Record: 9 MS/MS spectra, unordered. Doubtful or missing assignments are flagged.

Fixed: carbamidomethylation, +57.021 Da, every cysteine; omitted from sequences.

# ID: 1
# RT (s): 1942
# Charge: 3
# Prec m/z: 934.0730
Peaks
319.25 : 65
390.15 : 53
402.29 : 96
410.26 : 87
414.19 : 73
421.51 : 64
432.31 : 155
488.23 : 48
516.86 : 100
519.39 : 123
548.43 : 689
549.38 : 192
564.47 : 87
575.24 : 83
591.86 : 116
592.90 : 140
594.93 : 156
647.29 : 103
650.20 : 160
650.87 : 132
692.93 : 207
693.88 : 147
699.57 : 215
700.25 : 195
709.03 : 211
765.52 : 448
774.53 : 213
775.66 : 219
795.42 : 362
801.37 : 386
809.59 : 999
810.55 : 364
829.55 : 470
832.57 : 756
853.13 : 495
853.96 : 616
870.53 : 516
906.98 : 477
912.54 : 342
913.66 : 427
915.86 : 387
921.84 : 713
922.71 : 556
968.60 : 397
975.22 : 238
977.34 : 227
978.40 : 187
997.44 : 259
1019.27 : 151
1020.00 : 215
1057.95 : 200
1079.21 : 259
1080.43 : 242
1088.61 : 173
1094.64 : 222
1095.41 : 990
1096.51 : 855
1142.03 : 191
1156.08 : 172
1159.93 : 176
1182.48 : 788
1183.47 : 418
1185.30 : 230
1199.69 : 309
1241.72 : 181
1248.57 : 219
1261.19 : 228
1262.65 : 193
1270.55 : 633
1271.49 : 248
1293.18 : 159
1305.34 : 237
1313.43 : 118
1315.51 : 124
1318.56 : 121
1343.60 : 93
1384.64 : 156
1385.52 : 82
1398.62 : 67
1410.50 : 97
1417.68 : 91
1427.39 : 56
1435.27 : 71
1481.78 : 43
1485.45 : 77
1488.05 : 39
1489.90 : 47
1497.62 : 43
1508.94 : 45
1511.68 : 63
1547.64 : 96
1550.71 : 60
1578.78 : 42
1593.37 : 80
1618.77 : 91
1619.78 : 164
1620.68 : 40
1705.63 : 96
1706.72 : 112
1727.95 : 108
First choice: SM(ox)DHFDDIGPSVVMASPGMM(diox)QSGLSR
Estimated confidence: 30%
Peaks accounted for: [(432.31, "y4"), (519.39, "y5"), (647.29, "y6"), (1095.41, "y10"), (548.43, "y10++"), (1182.48, "y11"), (591.86, "y11++"), (1384.64, "y13"), (692.93, "y13++"), (912.54, "y18++"), (977.34, "b8"), (709.03, "b13++"), (1547.64, "b14"), (774.53, "b14++"), (1618.77, "b15"), (1705.63, "b16"), (853.13, "b16++"), (1185.30, "b22++"), (1313.43, "b25++"), (414.19, "y4-H2O"), (1398.62, "b13-H2O"), (765.52, "b14-H2O++"), (1261.19, "b24-H2O++"), (1096.51, "y10 M+1"), (1183.47, "y11 M+1"), (1385.52, "y13 M+1"), (1706.72, "b16 M+1")]

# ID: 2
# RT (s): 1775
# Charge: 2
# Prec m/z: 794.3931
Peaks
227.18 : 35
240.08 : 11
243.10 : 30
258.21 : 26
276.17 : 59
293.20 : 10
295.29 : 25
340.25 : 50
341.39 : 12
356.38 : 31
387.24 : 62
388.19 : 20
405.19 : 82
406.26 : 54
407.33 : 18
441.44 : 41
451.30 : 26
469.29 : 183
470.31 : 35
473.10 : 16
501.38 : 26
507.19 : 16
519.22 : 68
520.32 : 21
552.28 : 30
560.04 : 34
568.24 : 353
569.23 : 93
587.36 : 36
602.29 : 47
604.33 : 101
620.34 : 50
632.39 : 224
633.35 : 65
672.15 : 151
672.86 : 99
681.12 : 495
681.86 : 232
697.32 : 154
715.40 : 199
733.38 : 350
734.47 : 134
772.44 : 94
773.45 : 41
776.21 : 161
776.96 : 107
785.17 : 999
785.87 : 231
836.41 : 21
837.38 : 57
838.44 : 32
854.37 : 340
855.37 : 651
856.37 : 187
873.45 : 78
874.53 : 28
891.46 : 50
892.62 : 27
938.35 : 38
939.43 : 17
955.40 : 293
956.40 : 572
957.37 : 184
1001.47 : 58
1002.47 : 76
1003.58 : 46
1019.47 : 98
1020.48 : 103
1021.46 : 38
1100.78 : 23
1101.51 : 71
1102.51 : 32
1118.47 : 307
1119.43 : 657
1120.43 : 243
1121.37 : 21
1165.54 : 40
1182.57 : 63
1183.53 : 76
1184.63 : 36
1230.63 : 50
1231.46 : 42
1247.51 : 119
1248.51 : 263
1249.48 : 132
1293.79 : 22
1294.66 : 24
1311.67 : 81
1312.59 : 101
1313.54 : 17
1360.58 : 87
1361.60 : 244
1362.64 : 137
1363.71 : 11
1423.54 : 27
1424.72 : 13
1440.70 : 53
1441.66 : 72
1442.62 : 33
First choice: LLLEYTGTQ(deam)YEEK
Estimated confidence: 95%
Share of listed intensity explained: 71%; Bonds covered: 10 of 12
Peaks accounted for: [(276.17, "y2"), (405.19, "y3"), (568.24, "y4"), (697.32, "y5"), (855.37, "y7"), (956.40, "y8"), (1119.43, "y9"), (1248.51, "y10"), (1361.60, "y11"), (681.12, "y11++"), (227.18, "b2"), (340.25, "b3"), (469.29, "b4"), (632.39, "b5"), (733.38, "b6"), (891.46, "b8"), (1020.48, "b9"), (1183.53, "b10"), (1312.59, "b11"), (1441.66, "b12"), (258.21, "y2-H2O"), (387.24, "y3-H2O"), (837.38, "y7-H2O"), (938.35, "y8-H2O"), (1101.51, "y9-H2O"), (451.30, "b4-H2O"), (715.40, "b6-H2O"), (772.44, "b7-H2O"), (873.45, "b8-H2O"), (1002.47, "b9-H2O"), (1165.54, "b10-H2O"), (1294.66, "b11-H2O"), (441.44, "a4"), (604.33, "a5"), (785.17, "parent-H2O++"), (470.31, "b4 M+1"), (569.23, "y4 M+1"), (633.35, "b5 M+1"), (734.47, "b6 M+1"), (773.45, "b7-H2O M+1"), (838.44, "y7-H2O M+1"), (856.37, "y7 M+1"), (874.53, "b8-H2O M+1"), (892.62, "b8 M+1"), (957.37, "y8 M+1"), (1021.46, "b9 M+1"), (1120.43, "y9 M+1"), (1184.63, "b10 M+1"), (1249.48, "y10 M+1"), (1313.54, "b11 M+1"), (1362.64, "y11 M+1"), (1442.62, "b12 M+1")]

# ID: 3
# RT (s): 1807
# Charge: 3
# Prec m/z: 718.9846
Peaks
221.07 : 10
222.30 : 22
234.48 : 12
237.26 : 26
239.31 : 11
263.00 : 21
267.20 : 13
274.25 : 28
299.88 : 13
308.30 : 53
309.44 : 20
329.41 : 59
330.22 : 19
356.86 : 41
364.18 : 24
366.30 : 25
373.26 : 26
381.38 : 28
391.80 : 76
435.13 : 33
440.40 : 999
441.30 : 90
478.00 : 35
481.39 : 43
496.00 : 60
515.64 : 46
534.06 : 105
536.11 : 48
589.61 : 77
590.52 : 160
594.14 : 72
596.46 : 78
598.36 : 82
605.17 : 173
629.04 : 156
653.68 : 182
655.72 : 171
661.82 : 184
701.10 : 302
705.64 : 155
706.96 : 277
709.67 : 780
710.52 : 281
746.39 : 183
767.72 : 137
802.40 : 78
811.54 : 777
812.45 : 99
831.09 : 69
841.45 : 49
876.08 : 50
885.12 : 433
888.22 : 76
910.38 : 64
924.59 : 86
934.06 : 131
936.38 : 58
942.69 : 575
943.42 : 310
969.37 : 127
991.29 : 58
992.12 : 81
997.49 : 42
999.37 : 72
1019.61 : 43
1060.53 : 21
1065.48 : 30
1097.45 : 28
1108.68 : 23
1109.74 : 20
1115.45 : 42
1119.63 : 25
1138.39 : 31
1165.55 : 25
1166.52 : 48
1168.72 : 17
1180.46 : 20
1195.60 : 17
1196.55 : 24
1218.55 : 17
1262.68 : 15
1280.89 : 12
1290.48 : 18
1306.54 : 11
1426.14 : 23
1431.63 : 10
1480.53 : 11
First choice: no peptide assigned

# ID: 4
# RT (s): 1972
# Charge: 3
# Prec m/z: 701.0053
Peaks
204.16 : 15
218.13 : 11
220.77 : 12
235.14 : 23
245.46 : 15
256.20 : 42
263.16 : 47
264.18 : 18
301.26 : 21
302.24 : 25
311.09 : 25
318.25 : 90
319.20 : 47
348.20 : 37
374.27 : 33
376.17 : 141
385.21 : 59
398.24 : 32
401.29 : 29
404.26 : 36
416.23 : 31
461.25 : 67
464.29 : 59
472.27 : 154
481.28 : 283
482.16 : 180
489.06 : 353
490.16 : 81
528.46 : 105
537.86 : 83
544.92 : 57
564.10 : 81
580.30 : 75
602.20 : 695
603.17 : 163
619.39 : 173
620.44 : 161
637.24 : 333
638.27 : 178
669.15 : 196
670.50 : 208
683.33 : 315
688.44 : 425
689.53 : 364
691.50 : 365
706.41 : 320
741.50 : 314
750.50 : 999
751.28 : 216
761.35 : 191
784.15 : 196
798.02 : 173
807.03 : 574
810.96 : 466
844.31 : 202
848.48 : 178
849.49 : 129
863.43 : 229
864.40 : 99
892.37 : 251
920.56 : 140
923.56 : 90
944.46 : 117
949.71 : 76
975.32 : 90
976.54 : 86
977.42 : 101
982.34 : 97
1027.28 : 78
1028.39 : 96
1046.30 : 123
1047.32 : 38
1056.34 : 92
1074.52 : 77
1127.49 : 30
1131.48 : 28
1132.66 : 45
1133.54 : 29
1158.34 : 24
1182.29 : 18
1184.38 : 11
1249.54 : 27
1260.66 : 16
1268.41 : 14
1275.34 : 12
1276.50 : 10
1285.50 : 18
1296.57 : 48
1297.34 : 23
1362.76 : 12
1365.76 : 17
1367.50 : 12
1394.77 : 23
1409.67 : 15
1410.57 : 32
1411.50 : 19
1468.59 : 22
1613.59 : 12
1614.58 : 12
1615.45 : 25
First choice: DM(ox)IILPEM(diox)VGSMVGVYNGK
Estimated confidence: 65%
Alternatives: DM(ox)IILPEMVGSM(diox)VGVYNGK [25%]
The fragments leave the site open.
Peaks accounted for, taking the likeliest candidate: [(318.25, "y3"), (481.28, "y4"), (580.30, "y5"), (637.24, "y6"), (750.50, "y14++"), (807.03, "y15++"), (863.43, "y16++"), (263.16, "b2"), (376.17, "b3"), (489.06, "b4"), (602.20, "b5"), (683.33, "b12++"), (761.35, "b14++"), (810.96, "b15++"), (892.37, "b16++"), (741.50, "y14-H2O++"), (798.02, "y15-H2O++"), (235.14, "a2"), (348.20, "a3"), (461.25, "a4"), (490.16, "b4 M+1"), (603.17, "b5 M+1"), (638.27, "y6 M+1")]

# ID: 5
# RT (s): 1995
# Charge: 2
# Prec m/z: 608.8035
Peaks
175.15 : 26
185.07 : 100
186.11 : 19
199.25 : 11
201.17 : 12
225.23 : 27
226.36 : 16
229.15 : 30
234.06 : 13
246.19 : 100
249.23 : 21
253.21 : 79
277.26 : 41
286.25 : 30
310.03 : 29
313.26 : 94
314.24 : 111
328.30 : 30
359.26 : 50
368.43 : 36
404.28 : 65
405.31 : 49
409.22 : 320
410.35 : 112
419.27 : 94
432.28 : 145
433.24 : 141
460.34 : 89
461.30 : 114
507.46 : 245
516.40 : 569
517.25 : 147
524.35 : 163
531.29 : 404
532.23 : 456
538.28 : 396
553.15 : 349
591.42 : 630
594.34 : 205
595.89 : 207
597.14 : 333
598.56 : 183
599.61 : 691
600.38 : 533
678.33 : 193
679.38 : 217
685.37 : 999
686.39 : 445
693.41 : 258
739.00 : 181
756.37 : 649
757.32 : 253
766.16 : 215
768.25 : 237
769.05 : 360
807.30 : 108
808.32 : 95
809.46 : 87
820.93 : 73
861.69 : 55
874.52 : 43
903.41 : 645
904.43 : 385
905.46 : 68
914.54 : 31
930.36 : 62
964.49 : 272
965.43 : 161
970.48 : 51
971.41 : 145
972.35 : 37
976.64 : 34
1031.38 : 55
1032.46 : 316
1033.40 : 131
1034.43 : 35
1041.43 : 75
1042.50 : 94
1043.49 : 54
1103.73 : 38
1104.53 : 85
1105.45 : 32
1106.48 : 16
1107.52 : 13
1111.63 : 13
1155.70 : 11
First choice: IAQ(deam)FAFEYAR
Estimated confidence: 95%
Share of listed intensity explained: 46%; Bonds covered: 8 of 9
Peaks accounted for: [(175.15, "y1"), (246.19, "y2"), (409.22, "y3"), (538.28, "y4"), (685.37, "y5"), (756.37, "y6"), (903.41, "y7"), (1032.46, "y8"), (185.07, "b2"), (314.24, "b3"), (461.30, "b4"), (532.23, "b5"), (679.38, "b6"), (971.41, "b8"), (1042.50, "b9"), (229.15, "y2-NH3"), (286.25, "a3"), (599.61, "parent-H2O++"), (410.35, "y3 M+1"), (686.39, "y5 M+1"), (757.32, "y6 M+1"), (904.43, "y7 M+1"), (972.35, "b8 M+1"), (1033.40, "y8 M+1"), (1043.49, "b9 M+1")]

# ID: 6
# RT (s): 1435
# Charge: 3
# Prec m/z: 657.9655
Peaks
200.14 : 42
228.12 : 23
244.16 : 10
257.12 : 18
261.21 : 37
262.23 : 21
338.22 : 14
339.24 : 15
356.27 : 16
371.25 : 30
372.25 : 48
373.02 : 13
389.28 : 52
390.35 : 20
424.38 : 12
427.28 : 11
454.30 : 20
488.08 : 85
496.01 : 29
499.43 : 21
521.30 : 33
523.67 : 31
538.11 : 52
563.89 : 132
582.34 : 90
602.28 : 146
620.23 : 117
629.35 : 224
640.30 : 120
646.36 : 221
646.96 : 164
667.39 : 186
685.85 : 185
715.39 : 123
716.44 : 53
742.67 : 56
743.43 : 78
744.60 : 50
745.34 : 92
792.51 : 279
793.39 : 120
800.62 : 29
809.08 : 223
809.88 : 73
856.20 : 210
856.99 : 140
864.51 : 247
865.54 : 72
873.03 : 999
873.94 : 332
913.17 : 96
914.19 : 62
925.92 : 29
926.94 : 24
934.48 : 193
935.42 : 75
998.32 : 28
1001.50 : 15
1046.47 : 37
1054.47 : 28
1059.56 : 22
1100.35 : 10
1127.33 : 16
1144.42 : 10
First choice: M(ox)SM(diox)KEVDEQMLNVQNK
Estimated confidence: 75%
Alternatives: MSM(diox)KEVDEQM(ox)LNVQNK [10%]
The fragments leave the site open.
Peaks accounted for, taking the likeliest candidate: [(261.21, "y2"), (389.28, "y3"), (602.28, "y5"), (715.39, "y6"), (998.32, "b8"), (563.89, "b9++"), (629.35, "b10++"), (685.85, "b11++"), (742.67, "b12++"), (792.51, "b13++"), (856.20, "b14++"), (371.25, "y3-H2O"), (372.25, "y3-NH3"), (620.23, "b10-H2O++"), (488.08, "y4 or y8++"), (913.17, "y15++ or b15++"), (716.44, "y6 M+1")]

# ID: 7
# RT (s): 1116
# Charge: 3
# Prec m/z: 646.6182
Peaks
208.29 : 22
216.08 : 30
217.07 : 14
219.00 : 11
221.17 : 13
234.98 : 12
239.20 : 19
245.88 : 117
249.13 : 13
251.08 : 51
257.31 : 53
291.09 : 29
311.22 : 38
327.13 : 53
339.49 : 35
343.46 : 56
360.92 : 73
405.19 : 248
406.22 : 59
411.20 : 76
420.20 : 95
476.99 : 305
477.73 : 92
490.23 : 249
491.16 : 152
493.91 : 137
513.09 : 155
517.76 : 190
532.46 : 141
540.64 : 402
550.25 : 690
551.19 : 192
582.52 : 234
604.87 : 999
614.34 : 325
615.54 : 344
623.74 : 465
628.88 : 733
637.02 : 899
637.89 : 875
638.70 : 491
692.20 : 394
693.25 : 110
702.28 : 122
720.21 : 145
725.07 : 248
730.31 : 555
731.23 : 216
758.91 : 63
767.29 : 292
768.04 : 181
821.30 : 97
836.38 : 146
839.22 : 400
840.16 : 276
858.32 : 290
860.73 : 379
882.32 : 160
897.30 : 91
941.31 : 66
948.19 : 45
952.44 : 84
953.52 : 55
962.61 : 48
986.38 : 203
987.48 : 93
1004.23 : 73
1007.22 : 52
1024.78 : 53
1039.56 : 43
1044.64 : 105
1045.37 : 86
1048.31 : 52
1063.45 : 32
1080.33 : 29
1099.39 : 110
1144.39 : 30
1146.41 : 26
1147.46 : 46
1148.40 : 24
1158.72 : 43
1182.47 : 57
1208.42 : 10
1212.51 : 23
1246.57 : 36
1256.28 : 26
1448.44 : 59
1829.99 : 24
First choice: AM(ox)ADPEVQQIMSDPAM(diox)R
Estimated confidence: 35%
Peaks accounted for: [(311.22, "y5++"), (839.22, "y7"), (420.20, "y7++"), (952.44, "y8"), (476.99, "y8++"), (1080.33, "y9"), (540.64, "y9++"), (1208.42, "y10"), (604.87, "y10++"), (767.29, "y13++"), (860.73, "y15++"), (219.00, "b2"), (405.19, "b4"), (730.31, "b7"), (858.32, "b8"), (986.38, "b9"), (493.91, "b9++"), (1099.39, "b10"), (550.25, "b10++"), (615.54, "b11++"), (882.32, "b16++"), (821.30, "y7-H2O"), (1063.45, "y9-NH3"), (1212.51, "b11-H2O"), (702.28, "a7"), (406.22, "b4 M+1"), (731.23, "b7 M+1"), (840.16, "y7 M+1"), (953.52, "y8 M+1"), (987.48, "b9 M+1")]

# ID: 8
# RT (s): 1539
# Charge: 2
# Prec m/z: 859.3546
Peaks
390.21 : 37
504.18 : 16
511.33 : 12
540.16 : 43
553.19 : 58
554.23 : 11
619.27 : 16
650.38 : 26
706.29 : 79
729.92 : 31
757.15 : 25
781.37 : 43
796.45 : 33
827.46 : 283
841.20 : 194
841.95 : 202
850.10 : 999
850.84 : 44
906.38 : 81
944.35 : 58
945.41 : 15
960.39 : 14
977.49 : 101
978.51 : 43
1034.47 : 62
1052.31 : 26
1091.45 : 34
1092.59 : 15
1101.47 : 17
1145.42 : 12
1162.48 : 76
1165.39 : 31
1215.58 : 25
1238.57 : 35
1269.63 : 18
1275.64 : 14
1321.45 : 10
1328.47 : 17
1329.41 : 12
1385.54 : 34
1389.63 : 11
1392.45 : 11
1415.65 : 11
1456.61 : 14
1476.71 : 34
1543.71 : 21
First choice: MGQM(diox)FM(ox)YDLYQSR
Estimated confidence: 55%
Alternatives: M(diox)GQMFM(ox)YDLYQSR [35%]
The fragments leave the site open.
Peaks accounted for, taking the likeliest candidate: [(390.21, "y3"), (553.19, "y4"), (781.37, "y6"), (944.35, "y7"), (1091.45, "y8"), (1238.57, "y9"), (1052.31, "b8"), (1165.39, "b9"), (1328.47, "b10"), (1456.61, "b11"), (1543.71, "b12"), (757.15, "b6-NH3"), (850.10, "parent-H2O++"), (554.23, "y4 M+1"), (945.41, "y7 M+1"), (1092.59, "y8 M+1"), (1329.41, "b10 M+1")]

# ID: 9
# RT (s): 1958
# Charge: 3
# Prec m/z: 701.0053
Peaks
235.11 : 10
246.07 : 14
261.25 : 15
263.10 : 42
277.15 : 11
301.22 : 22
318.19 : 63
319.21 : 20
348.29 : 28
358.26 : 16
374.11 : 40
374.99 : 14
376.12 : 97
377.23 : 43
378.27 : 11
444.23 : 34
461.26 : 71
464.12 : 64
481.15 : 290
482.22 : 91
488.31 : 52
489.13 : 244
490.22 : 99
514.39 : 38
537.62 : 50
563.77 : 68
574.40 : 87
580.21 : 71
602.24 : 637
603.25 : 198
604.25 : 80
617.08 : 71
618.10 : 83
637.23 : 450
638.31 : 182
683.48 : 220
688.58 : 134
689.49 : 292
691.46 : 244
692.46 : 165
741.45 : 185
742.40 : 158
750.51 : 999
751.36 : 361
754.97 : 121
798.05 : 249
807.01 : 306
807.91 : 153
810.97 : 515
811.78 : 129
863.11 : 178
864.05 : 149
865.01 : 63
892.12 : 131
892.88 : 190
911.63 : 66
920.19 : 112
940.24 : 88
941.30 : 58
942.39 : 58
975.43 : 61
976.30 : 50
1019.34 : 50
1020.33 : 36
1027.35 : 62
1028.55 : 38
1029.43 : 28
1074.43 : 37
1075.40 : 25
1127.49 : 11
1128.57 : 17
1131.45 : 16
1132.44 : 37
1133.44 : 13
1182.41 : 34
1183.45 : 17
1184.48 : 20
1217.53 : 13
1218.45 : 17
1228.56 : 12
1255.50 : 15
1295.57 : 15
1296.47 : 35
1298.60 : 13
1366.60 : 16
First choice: DM(diox)IILPEMVGSM(ox)VGVYNGK
Estimated confidence: 40%
Peaks accounted for: [(318.19, "y3"), (481.15, "y4"), (580.21, "y5"), (637.23, "y6"), (1027.35, "y10"), (514.39, "y10++"), (563.77, "y11++"), (618.10, "b5"), (975.43, "b8"), (1074.43, "b9"), (683.48, "b12++"), (810.97, "b15++"), (892.88, "b16++"), (301.22, "y3-NH3"), (464.12, "y4-NH3"), (374.11, "b3-H2O"), (374.99, "b3-H2O M+1"), (482.22, "y4 M+1"), (638.31, "y6 M+1"), (1028.55, "y10 M+1"), (1075.40, "b9 M+1")]

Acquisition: The sample derives from Xenopus laevis. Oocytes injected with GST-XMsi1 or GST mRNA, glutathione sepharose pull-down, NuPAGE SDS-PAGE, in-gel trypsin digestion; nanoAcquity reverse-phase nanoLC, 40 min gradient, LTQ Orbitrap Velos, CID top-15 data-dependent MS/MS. Proteins were digested with trypsin. Note that the instrument was LTQ Orbitrap Velos. Low-resolution MS/MS; allow 0.5 m/z on fragment masses.